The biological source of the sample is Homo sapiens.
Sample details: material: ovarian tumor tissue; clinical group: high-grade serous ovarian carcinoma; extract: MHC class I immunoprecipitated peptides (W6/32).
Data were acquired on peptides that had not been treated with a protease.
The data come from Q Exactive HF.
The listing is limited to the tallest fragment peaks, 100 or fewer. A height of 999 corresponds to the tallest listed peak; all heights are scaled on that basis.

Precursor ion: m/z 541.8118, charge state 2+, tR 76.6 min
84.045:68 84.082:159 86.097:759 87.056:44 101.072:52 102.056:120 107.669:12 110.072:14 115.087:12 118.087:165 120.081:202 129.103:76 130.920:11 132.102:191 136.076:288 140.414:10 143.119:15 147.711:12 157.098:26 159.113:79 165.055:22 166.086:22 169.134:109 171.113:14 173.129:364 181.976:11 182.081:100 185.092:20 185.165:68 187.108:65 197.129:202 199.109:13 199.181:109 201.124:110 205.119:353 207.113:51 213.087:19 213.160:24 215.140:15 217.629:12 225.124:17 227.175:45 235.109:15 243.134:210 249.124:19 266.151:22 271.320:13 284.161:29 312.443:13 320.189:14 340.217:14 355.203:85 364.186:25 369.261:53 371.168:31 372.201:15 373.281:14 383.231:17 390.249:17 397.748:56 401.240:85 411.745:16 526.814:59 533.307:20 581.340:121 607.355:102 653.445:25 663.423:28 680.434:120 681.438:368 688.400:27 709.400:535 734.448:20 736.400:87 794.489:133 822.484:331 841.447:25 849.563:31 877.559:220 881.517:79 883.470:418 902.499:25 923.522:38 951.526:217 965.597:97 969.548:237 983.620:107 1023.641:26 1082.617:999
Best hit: LVRPDQLEL
P(correct): 99%
Monoisotopic mass: 1081.6132 Da
Precursor error: -3.8 ppm
Intensity explained: 43%
Labelled peaks: immonium E-H2O at 84.05, immonium L/I at 86.10, immonium Q at 101.07, immonium E at 102.06, y1 at 132.10, a2 at 185.17, b2 at 213.16, y2-H2O at 243.13, b6(2+) at 355.20, b3 at 369.26, b7(2+) at 411.75, precursor-NH3(2+) at 533.31, b5 at 581.34, b6 at 709.40, a7 at 794.49, b7 at 822.48, b8 at 951.53, precursor at 1082.62